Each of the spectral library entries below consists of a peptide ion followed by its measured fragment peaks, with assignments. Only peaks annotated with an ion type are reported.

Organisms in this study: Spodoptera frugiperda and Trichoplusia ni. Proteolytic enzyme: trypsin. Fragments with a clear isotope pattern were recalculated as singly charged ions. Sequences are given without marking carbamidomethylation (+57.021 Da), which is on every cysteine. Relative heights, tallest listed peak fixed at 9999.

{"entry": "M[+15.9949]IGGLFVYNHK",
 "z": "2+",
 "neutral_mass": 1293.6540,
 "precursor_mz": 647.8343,
 "MZ": [110.0717,120.0811,129.1026,130.0865,136.0759,147.1130,197.1287,228.1346,233.1321,252.1098,254.1492,261.1268,266.1615,284.1721,311.1725,318.1482,375.1705,375.2048,381.1880,398.2153,415.1727,544.2523,561.2789,643.3190,660.3457,790.3906,807.4168,977.5213,1017.5175,1034.5437],
 "ab": [3121,2138,1609,1084,1121,1561,923,993,9999,887,899,2141,1424,2153,537,1296,730,343,817,1493,474,936,1757,389,1071,592,1442,441,839,2328],
 "annotation": ["imm H","imm F","y1-H2O","y1-NH3","imm Y","y1","b2-CH4SO","internal-IGG","a2","internal-NH","b3-CH4SO","b2","y2-H2O","y2","b4-CH4SO","b3","b4","internal-GGLF","y3-NH3","y3","internal-YNH","y4-NH3","y4","y5-NH3","y5","y6-NH3","y6","y8","y9-NH3","y9"]}
Confidence in the match: high, 99%